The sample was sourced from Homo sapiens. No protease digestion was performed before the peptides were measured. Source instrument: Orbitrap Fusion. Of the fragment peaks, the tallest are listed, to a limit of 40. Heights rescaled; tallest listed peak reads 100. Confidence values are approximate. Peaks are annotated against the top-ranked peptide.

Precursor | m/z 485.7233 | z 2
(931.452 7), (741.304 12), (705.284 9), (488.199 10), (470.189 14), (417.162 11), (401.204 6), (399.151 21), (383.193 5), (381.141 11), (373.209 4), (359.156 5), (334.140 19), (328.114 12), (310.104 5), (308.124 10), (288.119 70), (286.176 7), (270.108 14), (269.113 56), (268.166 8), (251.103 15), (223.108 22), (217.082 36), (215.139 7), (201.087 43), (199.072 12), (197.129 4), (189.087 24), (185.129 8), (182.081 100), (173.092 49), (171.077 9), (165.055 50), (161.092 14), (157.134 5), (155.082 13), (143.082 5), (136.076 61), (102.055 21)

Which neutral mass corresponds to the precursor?
Neutral mass: 969.432 Da; formula: (m/z − 1.00728) × 2.

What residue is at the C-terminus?
Tyrosine, Y.

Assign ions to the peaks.
imm(E) 102.06, imm(Y) 136.08, internal AL-CO 157.13, internal TS-CO 161.09, internal TS-H2O 171.08, a2 173.09, y1 182.08, internal AL 185.13, internal TS 189.09, internal LT-H2O 197.13, internal ES-H2O 199.07, b2 201.09, internal LT 215.14, internal ES 217.08, y2-H2O 251.10, internal ALT-H2O 268.17, y2 269.11, b3-H2O 270.11, internal ALT 286.18, b3 288.12, internal ALTS 373.21, b4-H2O 399.15, internal SEAL 401.20, b4 417.16, b5-H2O 470.19, b5 488.20

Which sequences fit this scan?
AESEALTSY (99%)

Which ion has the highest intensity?
The annotation at m/z 182.081 is y1, which stands for the last residue (Y), charge 1+.

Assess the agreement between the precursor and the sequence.
Theory gives m/z 485.7218; the error is then +3.0 ppm.

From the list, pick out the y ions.
y1 and y2.